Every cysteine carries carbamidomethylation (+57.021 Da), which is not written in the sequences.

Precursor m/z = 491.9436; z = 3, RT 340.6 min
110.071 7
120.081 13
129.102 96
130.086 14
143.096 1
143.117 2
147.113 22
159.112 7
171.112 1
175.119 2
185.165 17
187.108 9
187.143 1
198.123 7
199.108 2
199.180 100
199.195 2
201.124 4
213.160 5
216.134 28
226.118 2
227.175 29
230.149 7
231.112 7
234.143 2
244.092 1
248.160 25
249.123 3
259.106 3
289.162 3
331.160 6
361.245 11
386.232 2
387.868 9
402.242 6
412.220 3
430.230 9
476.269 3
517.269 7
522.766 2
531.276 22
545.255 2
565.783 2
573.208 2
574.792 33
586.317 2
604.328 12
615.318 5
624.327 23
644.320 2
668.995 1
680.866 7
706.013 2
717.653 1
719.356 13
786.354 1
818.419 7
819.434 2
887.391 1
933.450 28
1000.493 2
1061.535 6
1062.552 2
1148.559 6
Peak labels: 147.113 is y1 +K | 248.160 is y2 +T | 361.245 is y3 +I | 476.269 is y4 +D | 604.328 is y5 +Q | 719.356 is y6 +D | 818.419 is y7 +V | 933.450 is y8 +D | 1061.535 is y9 +K | 531.276 is y9++ | 574.792 is y10++ +S | 624.327 is y11++ +V | 680.866 is y12++ +L | 227.175 is b2 +LL | 129.102 is y1-H2O | 130.086 is y1-NH3 | 230.149 is y2-H2O | 586.317 is y5-H2O | 522.766 is y9-NH3++ | 565.783 is y10-H2O++ | 615.318 is y11-H2O++ | 199.180 is a2 | 159.112 is int VS-CO | 185.165 is int LV-CO | 187.108 is int VS | 198.123 is int SK-H2O | 213.160 is int LV | 216.134 is int SK | 244.092 is int DQ | 331.160 is int SKD | 430.230 is int VSKD
Candidate peptides:
1. LLVSKDVDQDITK (confident, 99%)
Modified residues: none
Chemical formula: C64H112N16O23
Theoretical neutral mass: 1472.8086 Da
Mass error: +0.2 ppm
Explained intensity: 84%
Backbone bonds with an ion: 12 of 12
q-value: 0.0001
Source protein: Importin subunit alpha (TRIADDRAFT_56212, B3RXH6)
Location: 166-178
Order taken from the database: none

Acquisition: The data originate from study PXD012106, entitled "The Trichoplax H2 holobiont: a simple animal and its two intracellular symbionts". This one is from Trichoplax sp. H2. Experimental condition: material: whole animals. Proteolytic enzyme: trypsin. Run on Q Exactive, fragmented with HCD.